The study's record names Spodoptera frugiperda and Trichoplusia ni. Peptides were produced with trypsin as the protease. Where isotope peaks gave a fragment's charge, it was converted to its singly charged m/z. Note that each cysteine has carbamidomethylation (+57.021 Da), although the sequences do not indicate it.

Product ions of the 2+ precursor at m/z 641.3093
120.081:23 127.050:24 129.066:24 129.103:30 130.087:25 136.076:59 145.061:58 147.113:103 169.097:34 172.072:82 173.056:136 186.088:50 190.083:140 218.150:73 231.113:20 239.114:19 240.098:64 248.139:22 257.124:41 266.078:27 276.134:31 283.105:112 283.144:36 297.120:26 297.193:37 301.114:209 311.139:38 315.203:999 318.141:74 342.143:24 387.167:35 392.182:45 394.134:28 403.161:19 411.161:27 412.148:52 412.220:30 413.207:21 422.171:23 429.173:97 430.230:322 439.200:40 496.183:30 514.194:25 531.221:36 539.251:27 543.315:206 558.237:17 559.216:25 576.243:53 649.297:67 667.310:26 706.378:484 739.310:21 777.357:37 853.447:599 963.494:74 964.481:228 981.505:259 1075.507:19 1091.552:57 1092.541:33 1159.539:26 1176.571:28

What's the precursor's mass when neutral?
In daltons, 1280.604, from (m/z − 1.00728) × 2.

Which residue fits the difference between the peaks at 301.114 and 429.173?
The step is 128.059; glutamine (Q) has residue mass 128.059 and matches it.

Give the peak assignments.
Imm-F at 120.081, y(1)-H2O at 129.103, y(1)-NH3 at 130.087, Imm-Y at 136.076, a(2) at 145.061, y(1) at 147.113, internal PA at 169.097, b(2) at 173.056, internal GQ at 186.088, y(2) at 218.150, internal QF-CO at 248.139, internal QQ at 257.124, internal QF at 276.134, b(3)-H2O at 283.105, internal FY-CO at 283.144, y(3)-H2O at 297.193, b(3) at 301.114, internal FY at 311.139, y(3) at 315.203, internal YID at 392.182, b(4)-H2O at 411.161, b(4)-NH3 at 412.148, y(4)-H2O at 412.220, y(4)-NH3 at 413.207, b(4) at 429.173, y(4) at 430.230, internal QFY at 439.200, internal FYID at 539.251, y(5) at 543.315, b(5)-H2O at 558.237, b(5)-NH3 at 559.216, b(5) at 576.243, y(6) at 706.378, b(6) at 739.310, y(7) at 853.447, y(8)-H2O at 963.494, y(8)-NH3 at 964.481, y(8) at 981.505, y(9)-H2O at 1091.552, y(9)-NH3 at 1092.541

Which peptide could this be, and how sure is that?
DGQQFYIDPAK
Estimated confidence: 99%

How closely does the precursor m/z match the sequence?
m/z calculated: 641.3091. Resulting error: +0.3 ppm.